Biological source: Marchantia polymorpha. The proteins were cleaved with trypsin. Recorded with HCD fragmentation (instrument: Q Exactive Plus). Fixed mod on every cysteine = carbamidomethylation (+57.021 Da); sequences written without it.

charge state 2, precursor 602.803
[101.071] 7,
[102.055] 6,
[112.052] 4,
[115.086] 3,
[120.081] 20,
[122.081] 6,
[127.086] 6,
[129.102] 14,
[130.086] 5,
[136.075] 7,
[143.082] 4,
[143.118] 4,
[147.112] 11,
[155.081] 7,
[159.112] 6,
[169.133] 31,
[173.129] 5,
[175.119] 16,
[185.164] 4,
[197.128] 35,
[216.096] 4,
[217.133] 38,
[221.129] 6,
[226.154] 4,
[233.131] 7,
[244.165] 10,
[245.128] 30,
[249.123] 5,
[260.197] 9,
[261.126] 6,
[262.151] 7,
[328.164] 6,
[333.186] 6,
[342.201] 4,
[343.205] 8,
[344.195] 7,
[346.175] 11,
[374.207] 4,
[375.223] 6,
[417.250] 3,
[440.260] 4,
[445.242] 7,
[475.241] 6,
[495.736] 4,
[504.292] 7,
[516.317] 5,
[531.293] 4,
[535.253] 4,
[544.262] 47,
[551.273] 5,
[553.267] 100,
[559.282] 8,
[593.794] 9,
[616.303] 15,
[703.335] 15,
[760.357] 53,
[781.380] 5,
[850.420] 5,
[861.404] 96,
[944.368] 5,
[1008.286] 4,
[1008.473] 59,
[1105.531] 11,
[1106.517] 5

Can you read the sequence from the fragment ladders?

The uncharged mass of the precursor at m/z 602.803 (2+) is 1203.591 Da.

y fragments, read from the C-terminus, starting with one water and one proton (19.018):
y1 175.119: +156.101 = R
y2 262.151: +87.032 = S
y3 333.186: +71.035 = A
y5 559.282: +226.096 = a gap that may be E + P (this step gives no order)
y6 616.303: +57.021 = G
y7 703.335: +87.032 = S
y8 760.357: +57.022 = G
y9 861.404: +101.047 = T
y10 1008.473: +147.069 = F
y11 1105.531: +97.058 = P
From: last y ion; to: whole peptide (MH+); difference: 99.07 = V

b series from the N-terminal end, starting value H+ (1.007):
b2 197.128: +196.121 = a gap that may be P + V (this step gives no order)
b3 344.195: +147.067 = F
b4 445.242: +101.047 = T

That gives VPFTGSG[gap 226.096]ASR; these steps do not settle the rest.

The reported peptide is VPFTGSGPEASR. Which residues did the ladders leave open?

The gap of 226.096 is PE, calculated 226.095.
Calculated mass 1203.588 Da; observed 1203.591 Da.

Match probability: 0.99
Fragment matches: imm(E) at 102.055, imm(F) at 120.081, internal GP-CO at 127.086, internal GP at 155.081, a2 at 169.133, y1 at 175.119, b2 at 197.128, internal PF-CO at 217.133, internal FT-CO at 221.129, internal PF at 245.128, internal FT at 249.123, y2 at 262.151, internal PFT-H2O at 328.164, y3 at 333.186, b3 at 344.195, internal PFT at 346.175, a4 at 417.250, b4 at 445.242, y10-H2O++ at 495.736, y11-H2O++ at 544.262, y11++ at 553.267, y5 at 559.282, prec-H2O++ at 593.794, y6 at 616.303, y7 at 703.335, y8 at 760.357, y9 at 861.404, y10 at 1008.473, y11 at 1105.531